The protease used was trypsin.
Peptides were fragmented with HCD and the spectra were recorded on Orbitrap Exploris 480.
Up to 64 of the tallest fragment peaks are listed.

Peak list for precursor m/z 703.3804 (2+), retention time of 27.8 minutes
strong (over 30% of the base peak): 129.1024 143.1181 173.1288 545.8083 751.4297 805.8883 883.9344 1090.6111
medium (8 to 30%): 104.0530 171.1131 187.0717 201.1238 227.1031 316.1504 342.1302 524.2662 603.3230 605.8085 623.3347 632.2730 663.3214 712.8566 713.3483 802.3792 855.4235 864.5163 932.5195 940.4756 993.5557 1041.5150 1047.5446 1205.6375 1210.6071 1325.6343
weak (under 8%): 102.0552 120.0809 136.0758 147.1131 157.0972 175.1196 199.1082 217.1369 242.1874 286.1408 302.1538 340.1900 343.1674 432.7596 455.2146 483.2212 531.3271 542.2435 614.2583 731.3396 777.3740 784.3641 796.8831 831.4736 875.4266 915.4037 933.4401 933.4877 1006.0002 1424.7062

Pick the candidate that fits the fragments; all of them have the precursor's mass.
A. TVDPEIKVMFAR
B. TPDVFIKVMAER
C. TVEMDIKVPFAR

TVDPEIKVMFAR, option A. Totals of matched b and y ions: 14 for A, 3 for B and 4 for C.

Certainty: near certain, 99%
Ion assignments: 102.0552 = Imm-E | 104.0530 = Imm-M | 120.0809 = Imm-F | 173.1288 = a2 | 175.1196 = y1 | 199.1082 = internal PE-CO | 201.1238 = b2 | 227.1031 = internal PE | 242.1874 = internal IK | 316.1504 = b3 | 340.1900 = internal PEI | 342.1302 = internal DPE | 432.7596 = y7²⁺ | 455.2146 = internal DPEI | 524.2662 = y4 | 542.2435 = b5 | 545.8083 = y9²⁺ | 603.3230 = y10²⁺ | 623.3347 = y5 | 751.4297 = y6 | 864.5163 = y7 | 993.5557 = y8 | 1090.6111 = y9 | 1205.6375 = y10